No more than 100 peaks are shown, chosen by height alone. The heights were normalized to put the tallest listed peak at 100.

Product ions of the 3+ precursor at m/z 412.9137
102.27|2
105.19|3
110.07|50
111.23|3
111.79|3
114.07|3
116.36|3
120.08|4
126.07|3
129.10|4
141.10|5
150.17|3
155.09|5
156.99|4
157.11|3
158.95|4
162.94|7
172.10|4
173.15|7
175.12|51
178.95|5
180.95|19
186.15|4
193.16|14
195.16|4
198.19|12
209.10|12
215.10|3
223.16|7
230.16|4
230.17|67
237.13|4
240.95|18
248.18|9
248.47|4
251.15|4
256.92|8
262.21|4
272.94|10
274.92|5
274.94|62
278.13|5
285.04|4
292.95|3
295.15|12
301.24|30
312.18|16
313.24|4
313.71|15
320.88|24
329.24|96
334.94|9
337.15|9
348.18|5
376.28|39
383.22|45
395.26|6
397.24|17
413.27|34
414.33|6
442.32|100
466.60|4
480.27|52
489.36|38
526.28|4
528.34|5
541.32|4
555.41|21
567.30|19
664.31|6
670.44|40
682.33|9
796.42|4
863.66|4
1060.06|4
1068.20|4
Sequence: [TMT6plex]-VILDSPAHR [high, 99%]
Mods: a TMT 6/10/11-plex tag on the N-terminus; Molecular formula: C52[13C]4H94N15[15N]O15; Calculated monoisotopic mass: 1235.7189 Da; Error: +0.3 ppm; Cleavages seen: 8 of 8; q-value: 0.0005; Source protein: Serine protease HTRA2, mitochondrial (HTRA2, Q45FF7); Protein positions: 396-404; Measured neutral mass: 1235.719 Da
Assigned peaks: 110.07 imm(H) | 157.11 y1-H2O | 175.12 y1 | 209.10 internal-AH | 230.17 intact tag | 295.15 y2-NH3 | 301.24 a1 | 312.18 y2 | 329.24 b1 | 383.22 y3 | 442.32 b2 | 480.27 y4 | 555.41 b3 | 567.30 y5 | 664.31 y6-H2O | 670.44 b4 | 682.33 y6

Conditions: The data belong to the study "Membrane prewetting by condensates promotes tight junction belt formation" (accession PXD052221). The sample was obtained from Canis lupus familiaris. Experimental condition: strain: MDCK-II. The digesting enzyme was trypsin. These spectra were measured on Orbitrap Fusion Lumos.